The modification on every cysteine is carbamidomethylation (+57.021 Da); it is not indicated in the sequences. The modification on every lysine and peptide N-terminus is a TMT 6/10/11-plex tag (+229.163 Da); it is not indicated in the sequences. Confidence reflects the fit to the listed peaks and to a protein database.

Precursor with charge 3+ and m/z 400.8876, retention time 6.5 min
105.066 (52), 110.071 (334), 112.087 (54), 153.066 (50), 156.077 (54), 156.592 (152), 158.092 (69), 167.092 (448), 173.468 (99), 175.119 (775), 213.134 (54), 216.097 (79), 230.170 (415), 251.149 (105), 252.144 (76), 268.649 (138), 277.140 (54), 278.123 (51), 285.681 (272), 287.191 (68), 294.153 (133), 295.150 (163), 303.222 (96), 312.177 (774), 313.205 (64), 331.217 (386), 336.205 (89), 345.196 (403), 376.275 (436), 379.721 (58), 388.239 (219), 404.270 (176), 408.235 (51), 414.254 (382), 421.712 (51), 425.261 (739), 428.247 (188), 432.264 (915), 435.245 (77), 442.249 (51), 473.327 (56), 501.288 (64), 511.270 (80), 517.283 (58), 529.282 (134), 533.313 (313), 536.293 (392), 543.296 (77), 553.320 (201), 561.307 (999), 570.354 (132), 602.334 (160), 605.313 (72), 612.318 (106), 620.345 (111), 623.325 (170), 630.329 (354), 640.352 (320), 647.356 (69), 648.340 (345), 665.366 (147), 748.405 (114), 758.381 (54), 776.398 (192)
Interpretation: TTESQLHR
Conf.: 0.99
Formula: C47[13C]4H86N15[15N]O17
Calculated mass: 1199.6461 Da
Error: -4.3 ppm
Share of listed intensity explained: 70%
Cleavages seen: 7 of 7
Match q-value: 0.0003
Precursor neutral mass: 1199.641 Da
What each peak is:
- y1, 175.119
- y2, 312.177
- y2++, 156.592
- y3, 425.261
- y3++, 213.134
- y4, 553.320
- y5, 640.352
- b1, 331.217
- b2, 432.264
- b3, 561.307
- b4, 648.340
- b5, 776.398
- y1-NH3, 158.092
- y2-NH3, 295.150
- y3-NH3, 408.235
- y4-NH3, 536.293
- y4-NH3++, 268.649
- y5-NH3, 623.325
- b2-H2O, 414.254
- b3-H2O, 543.296
- b4-H2O, 630.329
- b5-H2O, 758.381
- a1, 303.222
- a2, 404.270
- a3, 533.313
- a4, 620.345
- a5, 748.405
- int SQ, 216.097
- int LH, 251.149
- imm. H, 110.071
- imm. R-NH3, 112.087
- intact tag, 230.170

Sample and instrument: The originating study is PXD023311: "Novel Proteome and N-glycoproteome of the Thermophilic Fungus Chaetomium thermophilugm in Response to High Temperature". This one is from Thermochaetoides thermophila. Sample details: strain: CGMCC 3.17990; material: mycelium; medium: CCM medium; time: 3 days growth; temperature: 30, 50 and 55 °C mixed in one TMT set; fraction: 13. Digestion of the proteins employed trypsin. Which instrument and fragmentation? Q Exactive Plus and HCD.